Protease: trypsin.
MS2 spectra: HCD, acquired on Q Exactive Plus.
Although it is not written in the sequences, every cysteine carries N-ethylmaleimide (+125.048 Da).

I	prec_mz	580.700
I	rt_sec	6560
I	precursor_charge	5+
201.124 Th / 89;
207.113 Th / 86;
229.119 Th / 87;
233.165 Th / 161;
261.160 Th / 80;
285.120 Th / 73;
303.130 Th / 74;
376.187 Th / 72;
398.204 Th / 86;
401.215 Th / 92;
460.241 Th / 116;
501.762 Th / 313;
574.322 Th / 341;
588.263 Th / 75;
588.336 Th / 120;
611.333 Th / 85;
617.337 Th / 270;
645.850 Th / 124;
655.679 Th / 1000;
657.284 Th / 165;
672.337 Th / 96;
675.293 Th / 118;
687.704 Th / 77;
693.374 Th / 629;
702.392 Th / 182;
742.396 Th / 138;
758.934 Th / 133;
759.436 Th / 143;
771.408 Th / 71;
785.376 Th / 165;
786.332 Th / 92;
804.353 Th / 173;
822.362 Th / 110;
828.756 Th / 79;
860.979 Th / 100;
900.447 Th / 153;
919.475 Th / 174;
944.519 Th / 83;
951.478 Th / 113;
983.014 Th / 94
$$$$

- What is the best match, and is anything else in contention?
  {"SGGTLGDSFLDEGFLLDKKPGVHQPQ(+0.98)R": "probable, 95%"}

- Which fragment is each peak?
  y3: 401.22
y8: 919.48
y8²⁺: 460.24
y10²⁺: 588.34
y11²⁺: 645.85
y12²⁺: 702.39
y13²⁺: 758.93
y15²⁺: 860.98
y15³⁺: 574.32
y16³⁺: 617.34
y17²⁺: 983.01
y17³⁺: 655.68
y18³⁺: 693.37
y19³⁺: 742.40
y20³⁺: 771.41
y22³⁺: 828.76
b4: 303.13
b7: 588.26
b8: 675.29
b9: 822.36
b4-H2O: 285.12
b5-H2O: 398.20
b8-H2O: 657.28
b9-H2O: 804.35
LD-CO internal: 201.12
LD internal: 229.12
FL-CO internal: 233.17
FL internal: 261.16
FLD internal: 376.19
y13²⁺ 13C: 759.44

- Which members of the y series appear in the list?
  y3, y8, y10, y11, y12, y13, y15, y16, y17, y18, y19, y20 and y22.

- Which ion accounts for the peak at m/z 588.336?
  It is y10²⁺ at m/z 588.336: the last 10 residues (KKPGVHQPQR), charge 2+.

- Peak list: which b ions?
  b4, b7, b8 and b9.